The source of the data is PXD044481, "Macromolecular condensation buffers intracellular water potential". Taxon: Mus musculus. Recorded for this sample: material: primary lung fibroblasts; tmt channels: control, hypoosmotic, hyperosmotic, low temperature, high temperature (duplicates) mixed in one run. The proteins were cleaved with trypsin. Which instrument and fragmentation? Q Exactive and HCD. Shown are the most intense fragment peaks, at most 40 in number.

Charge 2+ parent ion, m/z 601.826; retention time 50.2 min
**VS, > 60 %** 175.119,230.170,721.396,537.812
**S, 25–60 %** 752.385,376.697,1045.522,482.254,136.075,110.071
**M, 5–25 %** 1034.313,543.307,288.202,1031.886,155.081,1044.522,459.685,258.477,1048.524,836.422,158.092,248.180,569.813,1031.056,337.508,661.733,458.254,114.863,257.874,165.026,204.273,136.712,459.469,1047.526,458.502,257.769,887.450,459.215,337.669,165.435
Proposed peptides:
#1 [TMT6plex]-HDGVNYIR	98%
Mods: a TMT 6/10/11-plex tag on the N-terminus
Chemical formula: C50[13C]4H84N15[15N]O15
Monoisotopic mass: 1201.6407 Da
Bonds covered: 5 of 7
Measured neutral mass: 1201.637 Da
Peaks accounted for: 175.12 (y1) | 288.20 (y2) | 721.40 (y6) | 836.42 (y7) | 482.25 (b2) | 752.39 (b5) | 376.70 (b5^2) | 158.09 (y1-NH3) | 110.07 (H immonium) | 136.08 (Y immonium) | 230.17 (intact tag)